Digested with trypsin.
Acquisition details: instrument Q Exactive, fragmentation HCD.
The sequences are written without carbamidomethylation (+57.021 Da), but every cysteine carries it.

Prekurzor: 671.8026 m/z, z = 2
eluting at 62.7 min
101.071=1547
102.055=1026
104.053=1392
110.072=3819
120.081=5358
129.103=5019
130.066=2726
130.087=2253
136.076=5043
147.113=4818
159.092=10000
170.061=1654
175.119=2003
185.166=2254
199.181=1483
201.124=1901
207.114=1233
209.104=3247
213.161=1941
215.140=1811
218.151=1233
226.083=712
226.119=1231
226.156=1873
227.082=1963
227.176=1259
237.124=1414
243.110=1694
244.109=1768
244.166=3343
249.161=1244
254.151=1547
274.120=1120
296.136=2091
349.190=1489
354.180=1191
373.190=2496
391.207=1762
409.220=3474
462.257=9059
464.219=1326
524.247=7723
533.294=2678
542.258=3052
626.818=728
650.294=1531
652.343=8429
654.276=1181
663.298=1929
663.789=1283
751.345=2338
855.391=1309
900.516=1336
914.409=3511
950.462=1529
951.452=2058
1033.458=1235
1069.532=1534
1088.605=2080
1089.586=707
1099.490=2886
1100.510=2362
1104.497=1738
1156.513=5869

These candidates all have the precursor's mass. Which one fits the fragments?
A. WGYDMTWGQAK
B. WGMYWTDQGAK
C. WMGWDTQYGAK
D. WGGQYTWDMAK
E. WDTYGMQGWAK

WGGQYTWDMAK, candidate D. Ion types: b and y; matched: 5 for A, 5 for B, 3 for C, 10 for D and 3 for E.

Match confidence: 99%
Peak assignments: 101.071 imm Q, 104.053 imm M, 129.103 y1-H2O, 130.087 y1-NH3, 136.076 imm Y, 147.113 y1, 159.092 imm W, 201.124 y2-NH3, 218.151 y2, 243.110 GGQ internal, 244.109 b2, 349.190 y3, 464.219 y4, 650.294 y5, 751.345 y6, 914.409 y7, 1099.490 y9, 1156.513 y10